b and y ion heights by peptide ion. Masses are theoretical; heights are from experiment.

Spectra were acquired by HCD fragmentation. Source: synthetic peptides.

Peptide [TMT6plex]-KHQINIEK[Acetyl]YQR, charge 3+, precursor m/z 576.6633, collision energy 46
175.119 = 64 = y1
248.166 = 100 = b2^2
312.195 = 95 = b3^2
425.758 = 6 = b5^2
466.241 = 14 = y3
495.324 = 91 = b2
636.346 = 28 = y4
765.389 = 22 = y5
878.473 = 15 = y6
992.516 = 24 = y7
1105.600 = 11 = y8

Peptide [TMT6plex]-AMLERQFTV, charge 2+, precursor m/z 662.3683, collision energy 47
118.086 = 5 = y1
219.134 = 18 = y2
301.207 = 61 = b1
415.741 = 22 = b5^2
432.248 = 100 = b2
479.771 = 3 = b6^2
545.332 = 70 = b3
603.829 = 1 = b8^2
650.362 = 10 = y5
674.374 = 45 = b4
779.405 = 2 = y6
830.476 = 10 = b5
892.489 = 2 = y7
1023.529 = 5 = y8

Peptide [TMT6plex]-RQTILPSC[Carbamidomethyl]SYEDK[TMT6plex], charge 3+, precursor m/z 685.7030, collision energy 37
193.639 = 3 = b1^2
308.192 = 24 = b3^2
364.734 = 29 = b4^2
376.276 = 100 = y1
386.271 = 10 = b1
421.276 = 47 = b5^2
469.803 = 18 = b6^2
491.303 = 60 = y2
513.319 = 15 = b7^2
593.334 = 20 = b8^2
607.782 = 10 = y8^2
615.378 = 10 = b3
620.345 = 62 = y3
636.850 = 15 = b9^2
718.382 = 6 = b10^2
728.462 = 33 = b4
782.903 = 6 = b11^2
783.409 = 49 = y4
840.417 = 7 = b12^2
841.546 = 43 = b5
870.441 = 44 = y5
1025.630 = 6 = b7
1030.471 = 14 = y6
1117.503 = 24 = y7
1214.556 = 26 = y8
1272.693 = 5 = b9
1327.640 = 4 = y9

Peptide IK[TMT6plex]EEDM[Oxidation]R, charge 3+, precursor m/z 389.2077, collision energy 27
175.119 = 19 = y1
322.154 = 48 = y2
437.181 = 38 = y3
471.349 = 56 = b2
526.766 = 100 = y6^2
566.224 = 28 = y4
600.392 = 21 = b3
695.266 = 42 = y5

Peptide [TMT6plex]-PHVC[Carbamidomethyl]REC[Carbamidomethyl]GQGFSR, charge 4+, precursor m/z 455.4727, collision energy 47
175.119 = 67 = y1
205.113 = 2 = y3^2
232.645 = 35 = b2^2
262.151 = 58 = y2
282.179 = 7 = b3^2
293.832 = 5 = b5^3
327.223 = 11 = b1
362.194 = 6 = b4^2
390.190 = 3 = b7^3
409.219 = 18 = y3
440.245 = 9 = b5^2
464.282 = 100 = b2
466.241 = 60 = y4
504.766 = 7 = b6^2
563.350 = 22 = b3
584.781 = 5 = b7^2
594.299 = 5 = y5
613.292 = 6 = b8^2
628.767 = 10 = y10^2
651.321 = 8 = y6
678.301 = 4 = y11^2
723.381 = 6 = b4
811.352 = 8 = y7
940.394 = 6 = y8

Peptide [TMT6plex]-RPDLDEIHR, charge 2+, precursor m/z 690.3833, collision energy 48
175.119 = 100 = y1
312.178 = 10 = y2
386.271 = 31 = b1
413.735 = 26 = b5^2
425.262 = 12 = y3
478.256 = 7 = b6^2
554.305 = 27 = y4
598.351 = 26 = b3
782.416 = 21 = y6
826.462 = 44 = b5
955.505 = 19 = b6
994.495 = 15 = y8

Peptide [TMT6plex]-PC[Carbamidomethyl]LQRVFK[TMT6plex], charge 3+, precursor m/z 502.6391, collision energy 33
262.176 = 8 = y2^2
311.710 = 3 = y3^2
376.276 = 56 = y1
389.760 = 7 = y4^2
442.752 = 55 = b5^2
453.790 = 5 = y5^2
487.254 = 45 = b2
492.287 = 10 = b6^2
510.332 = 7 = y6^2
523.344 = 100 = y2
565.821 = 10 = b7^2
590.347 = 7 = y7^2
600.338 = 33 = b3
622.413 = 47 = y3
728.396 = 13 = b4